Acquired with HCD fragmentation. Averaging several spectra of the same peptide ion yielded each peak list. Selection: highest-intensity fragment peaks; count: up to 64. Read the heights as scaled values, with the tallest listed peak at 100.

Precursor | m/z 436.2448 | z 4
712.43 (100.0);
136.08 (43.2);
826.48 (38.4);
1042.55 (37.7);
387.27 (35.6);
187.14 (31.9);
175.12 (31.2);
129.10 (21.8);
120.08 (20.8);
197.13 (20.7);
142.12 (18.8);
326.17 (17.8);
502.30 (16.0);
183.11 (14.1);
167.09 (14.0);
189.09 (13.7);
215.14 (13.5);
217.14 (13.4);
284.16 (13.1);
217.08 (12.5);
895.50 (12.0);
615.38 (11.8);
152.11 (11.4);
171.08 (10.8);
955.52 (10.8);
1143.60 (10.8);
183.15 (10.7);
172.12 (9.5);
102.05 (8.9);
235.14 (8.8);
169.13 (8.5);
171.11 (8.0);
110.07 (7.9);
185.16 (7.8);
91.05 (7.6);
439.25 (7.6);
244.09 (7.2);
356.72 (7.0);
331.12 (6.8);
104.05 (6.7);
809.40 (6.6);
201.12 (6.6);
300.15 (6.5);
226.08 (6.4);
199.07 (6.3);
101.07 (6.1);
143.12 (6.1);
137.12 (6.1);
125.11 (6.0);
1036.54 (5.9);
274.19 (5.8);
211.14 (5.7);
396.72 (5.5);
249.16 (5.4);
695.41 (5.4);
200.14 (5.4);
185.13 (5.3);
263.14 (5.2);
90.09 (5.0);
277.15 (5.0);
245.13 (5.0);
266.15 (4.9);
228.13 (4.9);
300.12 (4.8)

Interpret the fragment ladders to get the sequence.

At charge 4+, a precursor m/z of 436.2448 gives a neutral mass of 1740.950 Da.

Stepping through the y ions from the C-terminus, beginning from water plus a proton (19.018):
y1 175.12: +156.10 = R
y2 274.19: +99.07 = V
y3 387.27: +113.08 = L/I
y4 502.30: +115.03 = D
y5 615.38: +113.08 = L/I
y6 712.43: +97.05 = P
y7 826.48: +114.05 = N
y8 955.52: +129.04 = E
y9 1042.55: +87.03 = S
y10 1143.60: +101.05 = T
What remains between the final y ion and the whole peptide (MH+)? 598.36 = a gap, left open

Combined: [598.36 Da]TSENPLDLVR. These steps give only the mass of each gap. Read L as L or I.

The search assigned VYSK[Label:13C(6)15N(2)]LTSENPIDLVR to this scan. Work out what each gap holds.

The gap of 598.36 is VYSK[Label:13C(6)15N(2)]L, calculated 598.357.
Calculated mass 1740.950 Da; observed 1740.950 Da.

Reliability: confident
Fragment annotation:
y1 175.12
y2 274.19
y3 387.27
y4 502.30
y5 615.38
y6 712.43
y6++ 356.72
y7 826.48
y8 955.52
y9 1042.55
y10 1143.60
b2 263.14
y6-NH3 695.41
b2-H2O 245.13
a2 235.14
int TS-H2O 171.08
int PI-CO 183.15
int LT-CO 187.14
int TS 189.09
int LT-H2O 197.13
int SE-H2O 199.07
int PI 211.14
int LT 215.14
int SE 217.08
int EN-H2O 226.08
int EN 244.09
int PID 326.17
int SEN 331.12
int PIDL 439.25
E immonium 102.05
Y immonium 136.08